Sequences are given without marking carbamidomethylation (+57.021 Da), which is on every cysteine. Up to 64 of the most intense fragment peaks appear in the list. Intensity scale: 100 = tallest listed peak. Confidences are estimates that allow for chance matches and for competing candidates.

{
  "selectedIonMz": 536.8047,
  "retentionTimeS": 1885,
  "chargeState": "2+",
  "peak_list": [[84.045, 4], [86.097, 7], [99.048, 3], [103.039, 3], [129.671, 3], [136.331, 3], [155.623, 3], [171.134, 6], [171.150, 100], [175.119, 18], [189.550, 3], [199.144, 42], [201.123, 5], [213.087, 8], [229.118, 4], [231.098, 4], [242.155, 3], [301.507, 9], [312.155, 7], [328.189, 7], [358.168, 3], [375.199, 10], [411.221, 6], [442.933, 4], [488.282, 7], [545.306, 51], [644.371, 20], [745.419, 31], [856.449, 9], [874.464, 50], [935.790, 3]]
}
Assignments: 84.045 (immonium E-H2O), 86.097 (immonium L/I), 171.150 (a2), 175.119 (y1), 199.144 (b2), 201.123 (int(TV)), 213.087 (int(ET-H2O)), 229.118 (int(VE)), 231.098 (int(ET)), 328.189 (b3), 375.199 (y3), 411.221 (b4-H2O), 488.282 (y4), 545.306 (y5), 644.371 (y6), 745.419 (y7), 856.449 (y8-H2O), 874.464 (y8)
Putative peptide: VVETVGLAER
Certainty: 99%
Mods: none; Molecular formula: C46H81N13O16; Calculated monoisotopic mass: 1071.5924 Da; Mass error: +2.3 ppm; Bonds covered: 7 of 9; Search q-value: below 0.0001; Source protein: ABC transporter ATP-binding protein (OGH68_14380, A0ABY6I6B7); Residues: 142-151; Protein's organism: Streptomyces peucetius; Observed mass: 1071.595 Da; Residues the ladder does not order: A8-E9

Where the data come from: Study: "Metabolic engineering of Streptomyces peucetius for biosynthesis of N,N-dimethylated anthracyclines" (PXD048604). Organism of origin: Streptomyces peucetius subsp. caesius. Proteins were proteolysed with trypsin. Instrument: Q Exactive HF (fragmentation by HCD).